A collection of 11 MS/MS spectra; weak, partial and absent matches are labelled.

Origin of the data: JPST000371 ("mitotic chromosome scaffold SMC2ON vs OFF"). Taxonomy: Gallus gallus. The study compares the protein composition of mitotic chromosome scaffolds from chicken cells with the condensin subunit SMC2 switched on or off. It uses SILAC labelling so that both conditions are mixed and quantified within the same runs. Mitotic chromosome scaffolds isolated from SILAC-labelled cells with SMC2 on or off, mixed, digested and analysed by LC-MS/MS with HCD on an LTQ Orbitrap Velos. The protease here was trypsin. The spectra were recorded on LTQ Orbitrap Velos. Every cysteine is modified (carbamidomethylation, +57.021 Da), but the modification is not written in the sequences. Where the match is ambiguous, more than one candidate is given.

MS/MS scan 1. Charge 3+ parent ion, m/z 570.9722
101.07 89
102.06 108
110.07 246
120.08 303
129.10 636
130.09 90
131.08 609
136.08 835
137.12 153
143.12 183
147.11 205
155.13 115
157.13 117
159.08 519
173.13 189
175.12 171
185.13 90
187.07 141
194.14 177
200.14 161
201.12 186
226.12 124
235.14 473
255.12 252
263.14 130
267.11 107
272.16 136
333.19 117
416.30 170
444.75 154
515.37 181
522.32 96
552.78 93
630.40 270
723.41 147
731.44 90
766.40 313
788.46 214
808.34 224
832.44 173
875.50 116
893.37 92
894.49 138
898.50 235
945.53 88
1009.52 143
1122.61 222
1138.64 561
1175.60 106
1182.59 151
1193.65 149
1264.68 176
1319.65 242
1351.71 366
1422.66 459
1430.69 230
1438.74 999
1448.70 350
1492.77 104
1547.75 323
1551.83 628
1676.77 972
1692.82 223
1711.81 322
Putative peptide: SALSSAALDKPAHQWK isolated at M+1
Probability: 99%
Calculated monoisotopic mass: 1708.8897 Da | Protein's organism: Gallus gallus | Order not shown by the fragments: S1-A2, P11-Q14
Peak labels:
101.07 89 Imm-Q
102.06 108 none
110.07 246 Imm-H
120.08 303 none
129.10 636 y1-18
130.09 90 y1-17
131.08 609 a2
136.08 835 none
137.12 153 none
143.12 183 none
147.11 205 y1
155.13 115 none
157.13 117 none
159.08 519 b2
173.13 189 none
175.12 171 none
185.13 90 none
187.07 141 none
194.14 177 none
200.14 161 none
201.12 186 none
226.12 124 none
235.14 473 none
255.12 252 none
263.14 130 none
267.11 107 none
272.16 136 b3
333.19 117 y2
416.30 170 none
444.75 154 none
515.37 181 none
522.32 96 none
552.78 93 none
630.40 270 none
723.41 147 none
731.44 90 none
766.40 313 y6
788.46 214 none
808.34 224 none
832.44 173 none
875.50 116 none
893.37 92 none
894.49 138 y7
898.50 235 none
945.53 88 none
1009.52 143 y8
1122.61 222 y9
1138.64 561 none
1175.60 106 none
1182.59 151 none
1193.65 149 y10
1264.68 176 y11
1319.65 242 none
1351.71 366 y12
1422.66 459 none
1430.69 230 none
1438.74 999 y13
1448.70 350 none
1492.77 104 none
1547.75 323 none
1551.83 628 y14
1676.77 972 none
1692.82 223 none
1711.81 322 none

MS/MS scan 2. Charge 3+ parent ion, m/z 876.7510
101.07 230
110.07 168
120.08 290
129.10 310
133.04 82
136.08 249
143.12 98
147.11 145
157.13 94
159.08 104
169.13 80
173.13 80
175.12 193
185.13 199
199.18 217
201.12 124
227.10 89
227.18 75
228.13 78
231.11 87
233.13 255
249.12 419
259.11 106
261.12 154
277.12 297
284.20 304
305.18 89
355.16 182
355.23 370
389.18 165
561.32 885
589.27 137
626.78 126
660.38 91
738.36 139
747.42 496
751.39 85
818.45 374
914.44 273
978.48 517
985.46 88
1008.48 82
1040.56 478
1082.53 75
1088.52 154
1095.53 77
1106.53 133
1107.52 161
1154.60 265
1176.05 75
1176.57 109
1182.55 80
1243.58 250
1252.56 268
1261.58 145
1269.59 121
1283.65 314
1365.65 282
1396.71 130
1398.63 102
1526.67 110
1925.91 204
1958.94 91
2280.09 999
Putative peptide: EFAPEQPHPDIPYQCASVPFAAR isolated at M+1
Probability: 99%
Calculated monoisotopic mass: 2626.2275 Da | Order not shown by the fragments: E1-F2, P4-Q6, P7-I11, P19-A22
Peak labels:
101.07 230 Imm-Q
110.07 168 Imm-H
120.08 290 Imm-F
129.10 310 none
133.04 82 Imm-C(cam)
136.08 249 Imm-Y
143.12 98 none
147.11 145 none
157.13 94 none
159.08 104 internal AS
169.13 80 none
173.13 80 none
175.12 193 y1
185.13 199 none
199.18 217 none
201.12 124 none
227.10 89 internal PE
227.18 75 none
228.13 78 none
231.11 87 none
233.13 255 none
249.12 419 a2
259.11 106 b2-18
261.12 154 internal PY
277.12 297 b2
284.20 304 none
305.18 89 none
355.16 182 none
355.23 370 none
389.18 165 internal PYQ
561.32 885 y5
589.27 137 internal PEQPH
626.78 126 y11-17^2
660.38 91 y6
738.36 139 none
747.42 496 y7
751.39 85 none
818.45 374 y8
914.44 273 none
978.48 517 y9
985.46 88 none
1008.48 82 none
1040.56 478 none
1082.53 75 none
1088.52 154 y10-18
1095.53 77 none
1106.53 133 y10
1107.52 161 none
1154.60 265 none
1176.05 75 y21^2
1176.57 109 none
1182.55 80 b21-18^2
1243.58 250 b11-18
1252.56 268 y11-17
1261.58 145 b11
1269.59 121 y11
1283.65 314 none
1365.65 282 none
1396.71 130 none
1398.63 102 none
1526.67 110 none
1925.91 204 y17
1958.94 91 none
2280.09 999 y20

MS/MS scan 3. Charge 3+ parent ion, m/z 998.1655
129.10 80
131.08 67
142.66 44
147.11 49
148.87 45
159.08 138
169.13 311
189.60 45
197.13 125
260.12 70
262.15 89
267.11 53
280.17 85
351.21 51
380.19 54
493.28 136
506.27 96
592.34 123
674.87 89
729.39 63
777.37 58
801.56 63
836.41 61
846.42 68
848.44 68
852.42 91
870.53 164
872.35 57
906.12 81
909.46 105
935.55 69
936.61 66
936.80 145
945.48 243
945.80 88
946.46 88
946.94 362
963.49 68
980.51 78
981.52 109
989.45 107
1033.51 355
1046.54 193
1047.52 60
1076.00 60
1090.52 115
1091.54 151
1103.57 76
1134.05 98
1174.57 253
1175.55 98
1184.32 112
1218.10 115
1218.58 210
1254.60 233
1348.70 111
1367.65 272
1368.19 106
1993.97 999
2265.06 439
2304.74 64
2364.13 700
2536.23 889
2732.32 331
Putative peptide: SATPVTAVNSDSGVHSHQKQTENEQVLK isolated at M+1
Probability: 65%
Peak labels:
129.10 80 y1-18
131.08 67 a2
142.66 44 none
147.11 49 y1
148.87 45 none
159.08 138 b2
169.13 311 none
189.60 45 none
197.13 125 none
260.12 70 b3
262.15 89 none
267.11 53 none
280.17 85 none
351.21 51 none
380.19 54 none
493.28 136 none
506.27 96 none
592.34 123 none
674.87 89 none
729.39 63 none
777.37 58 none
801.56 63 none
836.41 61 none
846.42 68 none
848.44 68 none
852.42 91 none
870.53 164 none
872.35 57 none
906.12 81 none
909.46 105 none
935.55 69 none
936.61 66 none
936.80 145 none
945.48 243 none
945.80 88 none
946.46 88 none
946.94 362 none
963.49 68 none
980.51 78 none
981.52 109 none
989.45 107 none
1033.51 355 none
1046.54 193 none
1047.52 60 none
1076.00 60 y19^2
1090.52 115 none
1091.54 151 none
1103.57 76 none
1134.05 98 none
1174.57 253 none
1175.55 98 none
1184.32 112 none
1218.10 115 y22^2
1218.58 210 none
1254.60 233 none
1348.70 111 none
1367.65 272 none
1368.19 106 none
1993.97 999 none
2265.06 439 y20
2304.74 64 none
2364.13 700 y21
2536.23 889 y23
2732.32 331 b26

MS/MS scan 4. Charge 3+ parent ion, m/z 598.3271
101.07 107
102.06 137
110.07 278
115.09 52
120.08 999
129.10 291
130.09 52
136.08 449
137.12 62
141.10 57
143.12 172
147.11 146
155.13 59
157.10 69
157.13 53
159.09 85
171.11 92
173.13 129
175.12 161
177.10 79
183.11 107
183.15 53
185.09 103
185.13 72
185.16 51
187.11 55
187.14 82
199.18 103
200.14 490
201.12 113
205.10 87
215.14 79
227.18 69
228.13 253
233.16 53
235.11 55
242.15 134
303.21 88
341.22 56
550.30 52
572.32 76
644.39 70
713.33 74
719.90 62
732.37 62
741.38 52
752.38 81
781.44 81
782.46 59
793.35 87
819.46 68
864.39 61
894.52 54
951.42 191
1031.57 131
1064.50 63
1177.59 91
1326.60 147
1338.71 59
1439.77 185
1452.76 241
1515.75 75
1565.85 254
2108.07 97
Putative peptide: NLLNEESVLHFTQLK(+8.01)
Probability: 99%
Calculated monoisotopic mass: 1791.9610 Da | Precursor error: -0.9 ppm | Order not shown by the fragments: N1-L2, S7-V8, F11-L14
Peak labels:
101.07 107 Imm-Q
102.06 137 Imm-E
110.07 278 Imm-H
115.09 52 none
120.08 999 Imm-F
129.10 291 none
130.09 52 none
136.08 449 none
137.12 62 y1-18
141.10 57 none
143.12 172 none
147.11 146 none
155.13 59 y1
157.10 69 none
157.13 53 none
159.09 85 none
171.11 92 none
173.13 129 none
175.12 161 none
177.10 79 none
183.11 107 none
183.15 53 none
185.09 103 none
185.13 72 none
185.16 51 none
187.11 55 none
187.14 82 none
199.18 103 none
200.14 490 a2
201.12 113 none
205.10 87 none
215.14 79 none
227.18 69 none
228.13 253 b2
233.16 53 none
235.11 55 none
242.15 134 none
303.21 88 none
341.22 56 b3
550.30 52 none
572.32 76 none
644.39 70 y5
713.33 74 b6
719.90 62 none
732.37 62 none
741.38 52 none
752.38 81 none
781.44 81 y6
782.46 59 none
793.35 87 none
819.46 68 none
864.39 61 none
894.52 54 y7
951.42 191 none
1031.57 131 none
1064.50 63 none
1177.59 91 none
1326.60 147 none
1338.71 59 y11
1439.77 185 none
1452.76 241 y12
1515.75 75 none
1565.85 254 y13
2108.07 97 none

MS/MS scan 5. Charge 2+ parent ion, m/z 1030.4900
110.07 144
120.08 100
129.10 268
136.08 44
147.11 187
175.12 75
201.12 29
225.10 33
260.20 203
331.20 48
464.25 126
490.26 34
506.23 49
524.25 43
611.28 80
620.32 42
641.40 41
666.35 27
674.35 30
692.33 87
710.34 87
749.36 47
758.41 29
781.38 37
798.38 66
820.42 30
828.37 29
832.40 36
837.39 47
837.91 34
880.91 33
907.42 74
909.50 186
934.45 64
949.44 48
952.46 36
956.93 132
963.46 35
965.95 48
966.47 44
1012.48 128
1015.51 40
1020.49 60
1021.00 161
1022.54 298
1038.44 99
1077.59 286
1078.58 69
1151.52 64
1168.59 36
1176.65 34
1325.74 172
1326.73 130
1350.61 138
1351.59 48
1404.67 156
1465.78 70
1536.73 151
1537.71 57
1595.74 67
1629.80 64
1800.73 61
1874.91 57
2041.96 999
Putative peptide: EGISHSVAQLCEESSADLK
Probability: 90%
Calculated monoisotopic mass: 2058.9528 Da | Precursor error: +6.1 ppm | Protein's organism: Gallus gallus | Order not shown by the fragments: G2-I3, C11-E12, S14-D17
Peak labels:
110.07 144 Imm-H
120.08 100 none
129.10 268 y1-18
136.08 44 none
147.11 187 y1
175.12 75 none
201.12 29 none
225.10 33 none
260.20 203 y2
331.20 48 none
464.25 126 none
490.26 34 none
506.23 49 b5-18
524.25 43 b5
611.28 80 b6
620.32 42 y6
641.40 41 none
666.35 27 none
674.35 30 none
692.33 87 b7-18
710.34 87 b7
749.36 47 y7
758.41 29 none
781.38 37 b8
798.38 66 none
820.42 30 none
828.37 29 y15-18^2
832.40 36 none
837.39 47 y15^2
837.91 34 none
880.91 33 y16^2
907.42 74 none
909.50 186 none
934.45 64 none
949.44 48 none
952.46 36 none
956.93 132 none
963.46 35 none
965.95 48 y18^2
966.47 44 none
1012.48 128 none
1015.51 40 none
1020.49 60 none
1021.00 161 none
1022.54 298 b10
1038.44 99 y9
1077.59 286 none
1078.58 69 none
1151.52 64 y10
1168.59 36 none
1176.65 34 none
1325.74 172 none
1326.73 130 none
1350.61 138 y12
1351.59 48 none
1404.67 156 none
1465.78 70 none
1536.73 151 y14
1537.71 57 none
1595.74 67 none
1629.80 64 none
1800.73 61 none
1874.91 57 none
2041.96 999 none

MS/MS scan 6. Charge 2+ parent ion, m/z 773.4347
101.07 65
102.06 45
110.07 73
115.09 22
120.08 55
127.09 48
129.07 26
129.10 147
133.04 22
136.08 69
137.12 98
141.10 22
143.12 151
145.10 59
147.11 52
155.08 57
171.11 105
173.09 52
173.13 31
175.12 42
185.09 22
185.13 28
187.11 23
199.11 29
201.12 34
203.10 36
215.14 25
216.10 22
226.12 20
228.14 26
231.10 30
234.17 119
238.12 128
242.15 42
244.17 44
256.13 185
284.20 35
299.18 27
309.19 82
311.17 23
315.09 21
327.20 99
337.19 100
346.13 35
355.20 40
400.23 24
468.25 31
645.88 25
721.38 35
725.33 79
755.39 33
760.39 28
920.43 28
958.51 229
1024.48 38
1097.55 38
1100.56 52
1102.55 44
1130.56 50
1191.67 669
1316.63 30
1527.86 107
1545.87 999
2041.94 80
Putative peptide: GPTVPK(+8.01)PFNLSTGSK(+8.01)
Probability: 99%
Calculated monoisotopic mass: 1544.8533 Da | Precursor error: +1.0 ppm | Order not shown by the fragments: G1-P2, P5-K6, P7-S11, G13-K15
Peak labels:
101.07 65 none
102.06 45 none
110.07 73 none
115.09 22 none
120.08 55 Imm-F
127.09 48 a2
129.07 26 none
129.10 147 none
133.04 22 none
136.08 69 none
137.12 98 y1-18
141.10 22 none
143.12 151 none
145.10 59 none
147.11 52 none
155.08 57 b2
171.11 105 none
173.09 52 none
173.13 31 none
175.12 42 none
185.09 22 none
185.13 28 none
187.11 23 none
199.11 29 none
201.12 34 none
203.10 36 none
215.14 25 none
216.10 22 none
226.12 20 none
228.14 26 a3
231.10 30 none
234.17 119 none
238.12 128 b3-18
242.15 42 none
244.17 44 none
256.13 185 b3
284.20 35 none
299.18 27 y3
309.19 82 none
311.17 23 none
315.09 21 none
327.20 99 a4
337.19 100 b4-18
346.13 35 none
355.20 40 b4
400.23 24 y4
468.25 31 none
645.88 25 y12^2
721.38 35 none
725.33 79 none
755.39 33 none
760.39 28 none
920.43 28 none
958.51 229 y9
1024.48 38 none
1097.55 38 none
1100.56 52 none
1102.55 44 none
1130.56 50 none
1191.67 669 y11
1316.63 30 none
1527.86 107 none
1545.87 999 prec
2041.94 80 none

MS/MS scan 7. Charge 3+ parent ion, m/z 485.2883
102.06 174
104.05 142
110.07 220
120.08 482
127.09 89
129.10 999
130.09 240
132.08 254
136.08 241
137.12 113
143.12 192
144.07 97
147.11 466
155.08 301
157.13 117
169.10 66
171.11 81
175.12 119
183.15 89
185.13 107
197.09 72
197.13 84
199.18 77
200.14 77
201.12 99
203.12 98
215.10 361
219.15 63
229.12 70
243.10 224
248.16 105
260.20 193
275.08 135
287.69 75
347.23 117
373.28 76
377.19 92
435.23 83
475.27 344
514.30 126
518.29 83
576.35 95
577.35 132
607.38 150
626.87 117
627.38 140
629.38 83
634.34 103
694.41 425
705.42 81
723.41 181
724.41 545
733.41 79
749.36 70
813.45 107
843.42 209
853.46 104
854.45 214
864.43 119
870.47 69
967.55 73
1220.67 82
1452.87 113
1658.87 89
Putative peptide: AKGLVLHVDAITSK isolated at M+2
Probability: 65%
Peak labels:
102.06 174 none
104.05 142 none
110.07 220 Imm-H
120.08 482 b3-18^2
127.09 89 none
129.10 999 y1-18
130.09 240 y1-17
132.08 254 none
136.08 241 none
137.12 113 none
143.12 192 none
144.07 97 none
147.11 466 y1
155.08 301 none
157.13 117 none
169.10 66 none
171.11 81 none
175.12 119 none
183.15 89 none
185.13 107 none
197.09 72 none
197.13 84 none
199.18 77 none
200.14 77 b2
201.12 99 none
203.12 98 none
215.10 361 none
219.15 63 none
229.12 70 none
243.10 224 none
248.16 105 none
260.20 193 none
275.08 135 none
287.69 75 none
347.23 117 none
373.28 76 none
377.19 92 none
435.23 83 none
475.27 344 none
514.30 126 none
518.29 83 none
576.35 95 none
577.35 132 none
607.38 150 none
626.87 117 y12^2
627.38 140 none
629.38 83 none
634.34 103 y6
694.41 425 none
705.42 81 none
723.41 181 none
724.41 545 none
733.41 79 y7
749.36 70 none
813.45 107 none
843.42 209 none
853.46 104 none
854.45 214 none
864.43 119 none
870.47 69 y8
967.55 73 none
1220.67 82 none
1452.87 113 none
1658.87 89 none

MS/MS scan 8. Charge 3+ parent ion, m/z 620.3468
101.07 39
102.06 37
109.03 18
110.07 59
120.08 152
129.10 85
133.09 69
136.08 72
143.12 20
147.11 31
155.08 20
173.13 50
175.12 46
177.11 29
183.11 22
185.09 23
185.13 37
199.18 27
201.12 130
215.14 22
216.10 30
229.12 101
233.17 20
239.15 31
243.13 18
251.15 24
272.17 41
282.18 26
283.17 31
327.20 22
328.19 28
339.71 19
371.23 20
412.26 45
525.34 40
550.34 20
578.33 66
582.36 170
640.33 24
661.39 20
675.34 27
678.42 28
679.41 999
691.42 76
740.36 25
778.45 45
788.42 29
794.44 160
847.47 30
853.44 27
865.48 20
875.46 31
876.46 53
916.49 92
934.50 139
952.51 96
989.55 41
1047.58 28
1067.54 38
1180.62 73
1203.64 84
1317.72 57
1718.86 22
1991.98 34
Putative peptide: IDVLHLSSSIDPGLNIR(+10.01)
Probability: 99%
Calculated monoisotopic mass: 1858.0188 Da | Precursor error: -0.1 ppm | Protein's organism: Gallus gallus | Order not shown by the fragments: I1-D2, L4-H5, N15-I16
Peak labels:
101.07 39 none
102.06 37 none
109.03 18 none
110.07 59 Imm-H
120.08 152 none
129.10 85 none
133.09 69 none
136.08 72 none
143.12 20 none
147.11 31 none
155.08 20 internal PG
173.13 50 none
175.12 46 none
177.11 29 none
183.11 22 none
185.09 23 none
185.13 37 y1
199.18 27 none
201.12 130 a2
215.14 22 none
216.10 30 none
229.12 101 b2
233.17 20 none
239.15 31 none
243.13 18 none
251.15 24 internal LH
272.17 41 none
282.18 26 none
283.17 31 y5-17^2
327.20 22 none
328.19 28 b3
339.71 19 none
371.23 20 none
412.26 45 y3
525.34 40 y4
550.34 20 none
578.33 66 b5
582.36 170 y5
640.33 24 none
661.39 20 none
675.34 27 none
678.42 28 none
679.41 999 y6
691.42 76 b6
740.36 25 none
778.45 45 b7
788.42 29 none
794.44 160 y7
847.47 30 b8-18
853.44 27 none
865.48 20 b8
875.46 31 none
876.46 53 none
916.49 92 none
934.50 139 b9-18
952.51 96 b9
989.55 41 none
1047.58 28 b10-18
1067.54 38 none
1180.62 73 b11
1203.64 84 none
1317.72 57 none
1718.86 22 none
1991.98 34 none

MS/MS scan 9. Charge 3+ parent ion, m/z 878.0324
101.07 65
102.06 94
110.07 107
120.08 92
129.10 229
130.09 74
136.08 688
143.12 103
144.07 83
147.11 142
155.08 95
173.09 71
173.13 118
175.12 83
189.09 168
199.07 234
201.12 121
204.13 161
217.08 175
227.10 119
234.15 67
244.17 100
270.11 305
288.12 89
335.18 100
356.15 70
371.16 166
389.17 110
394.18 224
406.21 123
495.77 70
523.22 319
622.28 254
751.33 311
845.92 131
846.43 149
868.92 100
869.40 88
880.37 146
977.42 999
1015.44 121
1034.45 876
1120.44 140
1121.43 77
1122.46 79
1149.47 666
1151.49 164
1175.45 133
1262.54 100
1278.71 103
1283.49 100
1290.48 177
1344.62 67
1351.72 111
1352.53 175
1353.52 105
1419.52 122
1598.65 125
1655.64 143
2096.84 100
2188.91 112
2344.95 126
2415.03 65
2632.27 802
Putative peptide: FGESEEVEMEVESDEEDEKQEK isolated at M+1
Probability: 55%
Peak labels:
101.07 65 Imm-Q
102.06 94 Imm-E
110.07 107 none
120.08 92 Imm-F
129.10 229 y1-18
130.09 74 y1-17
136.08 688 none
143.12 103 none
144.07 83 none
147.11 142 y1
155.08 95 none
173.09 71 none
173.13 118 none
175.12 83 none
189.09 168 none
199.07 234 none
201.12 121 none
204.13 161 none
217.08 175 none
227.10 119 none
234.15 67 none
244.17 100 none
270.11 305 none
288.12 89 none
335.18 100 none
356.15 70 none
371.16 166 none
389.17 110 none
394.18 224 none
406.21 123 none
495.77 70 none
523.22 319 none
622.28 254 none
751.33 311 none
845.92 131 none
846.43 149 none
868.92 100 none
869.40 88 none
880.37 146 none
977.42 999 none
1015.44 121 none
1034.45 876 y8
1120.44 140 none
1121.43 77 none
1122.46 79 none
1149.47 666 y9
1151.49 164 none
1175.45 133 none
1262.54 100 none
1278.71 103 none
1283.49 100 none
1290.48 177 none
1344.62 67 none
1351.72 111 none
1352.53 175 none
1353.52 105 none
1419.52 122 none
1598.65 125 none
1655.64 143 none
2096.84 100 none
2188.91 112 none
2344.95 126 none
2415.03 65 none
2632.27 802 none

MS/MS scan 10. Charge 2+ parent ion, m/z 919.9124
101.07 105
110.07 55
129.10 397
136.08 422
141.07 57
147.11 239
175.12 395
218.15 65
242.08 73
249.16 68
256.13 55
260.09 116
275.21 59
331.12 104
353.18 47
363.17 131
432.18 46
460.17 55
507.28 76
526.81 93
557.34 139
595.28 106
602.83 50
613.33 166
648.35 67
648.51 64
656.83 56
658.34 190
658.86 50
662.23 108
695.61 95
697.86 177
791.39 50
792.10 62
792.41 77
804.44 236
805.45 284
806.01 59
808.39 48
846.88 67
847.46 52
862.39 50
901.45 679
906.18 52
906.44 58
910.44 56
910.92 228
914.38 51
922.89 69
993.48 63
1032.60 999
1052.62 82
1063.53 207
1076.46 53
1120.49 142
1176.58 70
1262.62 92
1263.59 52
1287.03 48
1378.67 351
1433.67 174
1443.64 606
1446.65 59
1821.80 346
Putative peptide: DSGAESDISESQVEEKK isolated at M+1
Probability: 90%
Calculated monoisotopic mass: 1836.8225 Da | Order not shown by the fragments: D1-G3, S6-D7, S9-E10, S11-E15
Peak labels:
101.07 105 Imm-Q
110.07 55 none
129.10 397 y1-18
136.08 422 none
141.07 57 none
147.11 239 y1
175.12 395 none
218.15 65 none
242.08 73 b3-18
249.16 68 none
256.13 55 none
260.09 116 b3
275.21 59 y2
331.12 104 b4
353.18 47 none
363.17 131 none
432.18 46 none
460.17 55 b5
507.28 76 none
526.81 93 none
557.34 139 none
595.28 106 none
602.83 50 none
613.33 166 none
648.35 67 none
648.51 64 none
656.83 56 none
658.34 190 none
658.86 50 none
662.23 108 b7
695.61 95 none
697.86 177 none
791.39 50 none
792.10 62 none
792.41 77 none
804.44 236 none
805.45 284 none
806.01 59 none
808.39 48 none
846.88 67 none
847.46 52 y7
862.39 50 none
901.45 679 none
906.18 52 none
906.44 58 none
910.44 56 none
910.92 228 prec-17^2
914.38 51 none
922.89 69 none
993.48 63 none
1032.60 999 none
1052.62 82 none
1063.53 207 y9
1076.46 53 none
1120.49 142 none
1176.58 70 none
1262.62 92 none
1263.59 52 none
1287.03 48 none
1378.67 351 y12
1433.67 174 none
1443.64 606 none
1446.65 59 none
1821.80 346 none

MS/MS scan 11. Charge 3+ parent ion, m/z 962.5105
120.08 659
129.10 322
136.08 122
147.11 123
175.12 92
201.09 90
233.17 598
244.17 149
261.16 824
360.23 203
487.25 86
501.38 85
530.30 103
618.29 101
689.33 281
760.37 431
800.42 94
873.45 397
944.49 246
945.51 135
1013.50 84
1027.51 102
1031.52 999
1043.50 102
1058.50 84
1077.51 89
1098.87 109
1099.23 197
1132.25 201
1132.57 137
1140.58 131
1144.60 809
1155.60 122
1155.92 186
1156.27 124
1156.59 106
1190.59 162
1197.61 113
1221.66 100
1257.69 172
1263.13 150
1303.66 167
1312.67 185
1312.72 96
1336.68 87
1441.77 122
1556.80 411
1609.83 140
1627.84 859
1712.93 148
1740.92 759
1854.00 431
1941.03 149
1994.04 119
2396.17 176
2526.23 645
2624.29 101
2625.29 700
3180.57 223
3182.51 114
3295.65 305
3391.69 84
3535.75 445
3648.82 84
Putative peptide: KSGEKPLLGGTLMEDAILSAIAAMNEPK isolated at M+1
Probability: 99%
Calculated monoisotopic mass: 2883.5086 Da | Protein's organism: Gallus gallus | Order not shown by the fragments: K1-K5, P6-M13, N25-E26
Peak labels:
120.08 659 none
129.10 322 y1-18
136.08 122 none
147.11 123 y1
175.12 92 none
201.09 90 none
233.17 598 none
244.17 149 y2
261.16 824 none
360.23 203 none
487.25 86 y4
501.38 85 none
530.30 103 b5
618.29 101 y5
689.33 281 y6
760.37 431 y7
800.42 94 none
873.45 397 y8
944.49 246 y9
945.51 135 none
1013.50 84 none
1027.51 102 none
1031.52 999 y10
1043.50 102 none
1058.50 84 none
1077.51 89 none
1098.87 109 none
1099.23 197 none
1132.25 201 none
1132.57 137 none
1140.58 131 none
1144.60 809 y11
1155.60 122 none
1155.92 186 none
1156.27 124 none
1156.59 106 none
1190.59 162 none
1197.61 113 none
1221.66 100 none
1257.69 172 y12
1263.13 150 none
1303.66 167 none
1312.67 185 b26-17^2
1312.72 96 b13
1336.68 87 none
1441.77 122 b14
1556.80 411 b15
1609.83 140 b16-18
1627.84 859 b16
1712.93 148 a17
1740.92 759 b17
1854.00 431 b18
1941.03 149 b19
1994.04 119 none
2396.17 176 none
2526.23 645 none
2624.29 101 none
2625.29 700 none
3180.57 223 none
3182.51 114 none
3295.65 305 none
3391.69 84 none
3535.75 445 none
3648.82 84 none